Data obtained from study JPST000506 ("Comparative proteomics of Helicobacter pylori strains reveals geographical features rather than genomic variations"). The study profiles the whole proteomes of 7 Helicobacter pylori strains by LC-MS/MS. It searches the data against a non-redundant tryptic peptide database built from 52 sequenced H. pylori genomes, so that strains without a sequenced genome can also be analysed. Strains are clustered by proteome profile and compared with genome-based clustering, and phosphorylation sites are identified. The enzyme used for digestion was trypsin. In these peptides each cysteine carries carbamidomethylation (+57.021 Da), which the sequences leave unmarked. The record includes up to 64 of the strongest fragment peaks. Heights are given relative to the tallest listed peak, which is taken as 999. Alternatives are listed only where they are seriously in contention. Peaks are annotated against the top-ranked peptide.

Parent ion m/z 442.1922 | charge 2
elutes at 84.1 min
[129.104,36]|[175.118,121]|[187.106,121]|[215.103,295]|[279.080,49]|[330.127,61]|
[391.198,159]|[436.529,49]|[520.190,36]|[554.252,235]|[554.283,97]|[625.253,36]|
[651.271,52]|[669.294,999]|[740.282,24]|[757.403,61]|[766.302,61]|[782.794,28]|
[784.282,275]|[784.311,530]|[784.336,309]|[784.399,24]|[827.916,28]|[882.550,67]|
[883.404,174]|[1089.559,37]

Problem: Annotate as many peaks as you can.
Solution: {"y1 +R": 175.12, "y3 +TD": 391.20, "y4 +Y": 554.25, "y5 +D": 669.29, "y6 +D": 784.31, "b2 +VD": 215.10, "b3 +D": 330.13, "y5-H2O": 651.27, "y6-H2O": 766.30, "a2": 187.11}

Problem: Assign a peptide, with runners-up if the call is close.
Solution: VDDYTDR
Match probability: 0.99

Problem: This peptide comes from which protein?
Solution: Putative biopolymer transport protein ExbB-like 2 (HP_1445, O25986, Helicobacter pylori), residues 36 to 42.

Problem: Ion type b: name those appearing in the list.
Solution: b2 and b3.

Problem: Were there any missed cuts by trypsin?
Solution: No.